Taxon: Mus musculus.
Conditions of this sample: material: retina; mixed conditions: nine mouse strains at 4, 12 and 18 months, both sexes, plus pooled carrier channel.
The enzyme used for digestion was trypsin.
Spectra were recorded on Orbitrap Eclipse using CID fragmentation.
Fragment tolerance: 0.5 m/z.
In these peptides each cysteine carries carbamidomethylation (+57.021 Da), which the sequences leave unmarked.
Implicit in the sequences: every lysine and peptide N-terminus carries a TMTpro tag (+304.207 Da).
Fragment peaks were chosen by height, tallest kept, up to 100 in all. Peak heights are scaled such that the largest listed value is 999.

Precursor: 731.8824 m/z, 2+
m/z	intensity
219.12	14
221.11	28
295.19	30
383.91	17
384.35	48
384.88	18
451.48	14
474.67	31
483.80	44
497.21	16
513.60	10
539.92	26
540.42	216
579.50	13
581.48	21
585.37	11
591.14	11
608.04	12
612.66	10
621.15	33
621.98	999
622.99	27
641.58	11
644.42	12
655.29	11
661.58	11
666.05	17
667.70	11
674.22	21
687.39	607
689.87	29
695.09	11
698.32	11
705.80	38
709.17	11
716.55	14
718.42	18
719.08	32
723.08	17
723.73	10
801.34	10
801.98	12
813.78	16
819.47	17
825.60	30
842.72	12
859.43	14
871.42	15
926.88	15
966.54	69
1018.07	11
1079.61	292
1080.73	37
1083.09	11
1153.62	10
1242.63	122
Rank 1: ADINTFIYMA (prob. 99%)
Precursor mass error: +0.3 ppm
Share of listed intensity explained: 18%
Bonds covered: 3 of 9
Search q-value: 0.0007
Source protein: Cullin-5 (Cul5, Q9D5V5)
Protein positions: 771-780
Taxon: Mus musculus
Observed mass: 1461.750 Da
Termini: one end was not made by the enzyme
Order taken from the database: A1-F6, M9-A10
Peak labels: 221.11 y2, 384.35 y3, 966.54 b6, 1079.61 b7, 1242.63 b8, 1080.73 b7 13C